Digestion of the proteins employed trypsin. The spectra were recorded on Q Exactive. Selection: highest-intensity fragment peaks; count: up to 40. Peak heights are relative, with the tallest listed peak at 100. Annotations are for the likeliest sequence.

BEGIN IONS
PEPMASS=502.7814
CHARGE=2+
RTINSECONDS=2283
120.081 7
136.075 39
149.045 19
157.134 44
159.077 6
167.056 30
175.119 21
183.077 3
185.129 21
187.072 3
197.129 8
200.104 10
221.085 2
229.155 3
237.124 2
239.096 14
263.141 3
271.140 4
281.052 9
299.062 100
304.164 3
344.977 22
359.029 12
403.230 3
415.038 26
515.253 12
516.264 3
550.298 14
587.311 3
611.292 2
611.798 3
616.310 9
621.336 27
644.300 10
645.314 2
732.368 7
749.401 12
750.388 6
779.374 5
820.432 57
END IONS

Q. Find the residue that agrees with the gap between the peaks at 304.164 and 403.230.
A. The step is 99.066; valine (V) has residue mass 99.068 and matches it.

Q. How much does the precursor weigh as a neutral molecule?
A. 1003.548 Da; that is (m/z − 1.00728) times 2.

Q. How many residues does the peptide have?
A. Number of residues: 9.

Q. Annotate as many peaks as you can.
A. 175.119 (y1), 304.164 (y2), 403.230 (y3), 550.298 (y4), 621.336 (y5), 749.401 (y6), 820.432 (y7), 185.129 (b2), 732.368 (y6-NH3), 157.134 (a2), 271.140 (int AQA), 120.081 (F immonium)

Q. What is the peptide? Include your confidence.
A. AIAQAFVER
How sure: very high

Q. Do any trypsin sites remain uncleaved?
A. Count: 0.

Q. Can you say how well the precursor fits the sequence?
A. The m/z calculates to 502.7798, so the error is +3.2 ppm.